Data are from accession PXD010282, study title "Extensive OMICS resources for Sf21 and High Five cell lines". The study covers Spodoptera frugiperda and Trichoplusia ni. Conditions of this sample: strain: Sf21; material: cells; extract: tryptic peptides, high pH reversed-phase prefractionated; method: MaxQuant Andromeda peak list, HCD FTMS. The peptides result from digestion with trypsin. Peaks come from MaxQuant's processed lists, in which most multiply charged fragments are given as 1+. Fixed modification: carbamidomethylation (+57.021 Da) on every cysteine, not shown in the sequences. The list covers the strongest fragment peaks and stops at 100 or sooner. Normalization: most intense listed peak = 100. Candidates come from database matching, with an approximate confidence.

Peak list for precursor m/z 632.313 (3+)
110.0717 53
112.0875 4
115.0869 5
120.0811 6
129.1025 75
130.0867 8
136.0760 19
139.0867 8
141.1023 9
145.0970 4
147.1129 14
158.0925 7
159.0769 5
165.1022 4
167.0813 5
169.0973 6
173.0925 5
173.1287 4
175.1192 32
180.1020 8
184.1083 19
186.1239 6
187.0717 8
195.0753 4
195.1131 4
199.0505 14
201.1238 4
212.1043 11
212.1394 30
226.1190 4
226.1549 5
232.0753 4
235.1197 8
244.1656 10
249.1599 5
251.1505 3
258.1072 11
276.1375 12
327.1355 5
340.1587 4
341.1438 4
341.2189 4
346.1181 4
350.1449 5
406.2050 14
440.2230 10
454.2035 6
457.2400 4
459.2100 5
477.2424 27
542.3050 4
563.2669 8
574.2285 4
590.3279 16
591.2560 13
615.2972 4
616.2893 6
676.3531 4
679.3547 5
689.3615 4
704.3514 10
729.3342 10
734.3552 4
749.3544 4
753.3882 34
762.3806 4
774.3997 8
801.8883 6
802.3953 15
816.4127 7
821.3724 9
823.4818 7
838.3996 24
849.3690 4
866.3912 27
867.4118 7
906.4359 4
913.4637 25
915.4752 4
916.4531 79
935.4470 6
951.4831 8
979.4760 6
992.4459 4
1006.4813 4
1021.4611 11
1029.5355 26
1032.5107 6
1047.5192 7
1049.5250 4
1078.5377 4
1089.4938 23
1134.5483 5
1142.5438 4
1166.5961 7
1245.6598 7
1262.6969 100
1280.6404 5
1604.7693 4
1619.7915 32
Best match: M[Oxidation]KPNQNHIYYIAGSSR
Match confidence: 0.99
Runners-up: none found
Share of listed intensity explained: 46%
Precursor neutral mass: 1893.917 Da
Order not fixed by the main ion series: M1-K2, P3-Q5, G13-S15
Identified fragments:
y1 175.1192
y4 406.2050
y5 477.2424
y6 590.3279
y7 753.3882
y8 916.4531
y9 1029.5355
y10 1166.5961
y11 1280.6404
y14 1619.7915
b2 276.1375
b5 615.2972
b6 729.3342
b7 866.3912
b8 979.4760
b9 1142.5438
y1-NH3 158.0925
y14-NH3(2+) 801.8883
b2-CH4SO 212.1394
b7-CH4SO 802.3953
b7-NH3 849.3690
b8-CH4SO 915.4752
b9-CH4SO 1078.5377
b9-NH3(2+) 563.2669
a7 838.3996
a8 951.4831
PNQN internal 454.2035
PNQNHI internal 704.3514
imm(H) 110.0717
imm(R-NH3) 112.0875
imm(Y) 136.0760